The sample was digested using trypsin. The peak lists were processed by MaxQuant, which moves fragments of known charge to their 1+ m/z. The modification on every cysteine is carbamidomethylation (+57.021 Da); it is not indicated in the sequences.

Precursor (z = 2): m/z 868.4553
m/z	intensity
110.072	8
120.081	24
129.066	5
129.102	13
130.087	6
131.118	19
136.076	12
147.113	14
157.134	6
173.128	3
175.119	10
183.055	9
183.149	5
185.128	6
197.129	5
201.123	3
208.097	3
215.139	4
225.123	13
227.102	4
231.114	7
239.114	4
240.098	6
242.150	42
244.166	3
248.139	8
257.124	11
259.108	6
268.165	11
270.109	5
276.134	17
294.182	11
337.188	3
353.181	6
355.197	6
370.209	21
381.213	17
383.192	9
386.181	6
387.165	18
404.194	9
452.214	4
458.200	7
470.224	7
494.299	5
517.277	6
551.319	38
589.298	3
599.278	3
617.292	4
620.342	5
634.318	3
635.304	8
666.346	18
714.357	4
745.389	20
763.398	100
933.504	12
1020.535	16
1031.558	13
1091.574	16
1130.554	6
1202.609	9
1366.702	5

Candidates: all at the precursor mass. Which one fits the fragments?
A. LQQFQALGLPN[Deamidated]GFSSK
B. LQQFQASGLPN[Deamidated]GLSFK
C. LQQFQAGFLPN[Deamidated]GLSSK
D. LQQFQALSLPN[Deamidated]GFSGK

B

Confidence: confident
Ion assignments:
m/z 120.081: Imm-F
m/z 129.102: y1-H2O
m/z 130.087: y1-NH3
m/z 147.113: y1
m/z 173.128: int. LS-CO
m/z 201.123: int. LS
m/z 225.123: b2-NH3
m/z 242.150: b2
m/z 248.139: int. QF-CO
m/z 257.124: int. QQ
m/z 268.165: int. GLP
m/z 270.109: int. PN[Deamidated]G
m/z 276.134: int. QF
m/z 294.182: y2
m/z 353.181: b3-NH3
m/z 355.197: int. SGLP
m/z 370.209: b3
m/z 381.213: y3
m/z 383.192: int. GLPN[Deamidated]
m/z 404.194: int. QQF
m/z 470.224: int. PN[Deamidated]GLS
m/z 494.299: y4
m/z 517.277: b4
m/z 551.319: y5
m/z 617.292: int. PN[Deamidated]GLSF
m/z 666.346: y6
m/z 745.389: y7-H2O
m/z 763.398: y7
m/z 933.504: y9
m/z 1020.535: y10
m/z 1091.574: y11
m/z 1202.609: y12-NH3
m/z 1366.702: y13